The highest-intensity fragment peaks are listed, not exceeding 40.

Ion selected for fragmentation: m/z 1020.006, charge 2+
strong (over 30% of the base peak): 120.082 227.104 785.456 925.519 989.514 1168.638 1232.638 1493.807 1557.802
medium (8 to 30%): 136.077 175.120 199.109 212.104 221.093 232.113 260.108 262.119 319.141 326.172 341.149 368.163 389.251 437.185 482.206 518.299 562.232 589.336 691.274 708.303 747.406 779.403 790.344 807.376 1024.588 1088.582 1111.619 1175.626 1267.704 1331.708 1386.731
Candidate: YGFNPEVGSVGM(ox)PVAETIR (confidence 0.99)
Modifications: oxidation on M12 | Chemical formula: C90H139N23O29S | Explained intensity: 96% | Observed mass: 2037.997 Da
What each peak is: {"1168.64": "y12-CH4SO", "1232.64": "y12", "785.46": "y7", "925.52": "y9-CH4SO", "1493.81": "y15-CH4SO", "989.51": "y9", "227.10": "internal PE", "120.08": "imm. F", "1557.80": "y15", "1267.70": "y13-CH4SO", "779.40": "y15 2+", "1331.71": "y13", "326.17": "internal PEV", "691.27": "b6-NH3", "482.21": "b4", "589.34": "y5", "175.12": "y1", "368.16": "b3", "1111.62": "y11-CH4SO", "1024.59": "y10-CH4SO", "136.08": "imm. Y", "262.12": "internal FN", "221.09": "b2", "562.23": "b5-NH3", "341.15": "internal NPE", "790.34": "b7-NH3", "1175.63": "y11", "1088.58": "y10", "389.25": "y3", "212.10": "internal NP", "807.38": "b7", "518.30": "y4", "319.14": "internal GFN", "747.41": "y15-CH4SO 2+", "708.30": "b6", "199.11": "internal PE-CO"}

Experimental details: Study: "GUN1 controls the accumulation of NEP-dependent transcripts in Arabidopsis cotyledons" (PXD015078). Sample species: Arabidopsis thaliana. Experimental condition: strain: Col-0; genotype: wild type; material: seedlings (cotyledons); treatment: lincomycin; time: 6 days after sowing; extract: soluble protein fraction. The digestion used trypsin. Instrument | Q Exactive.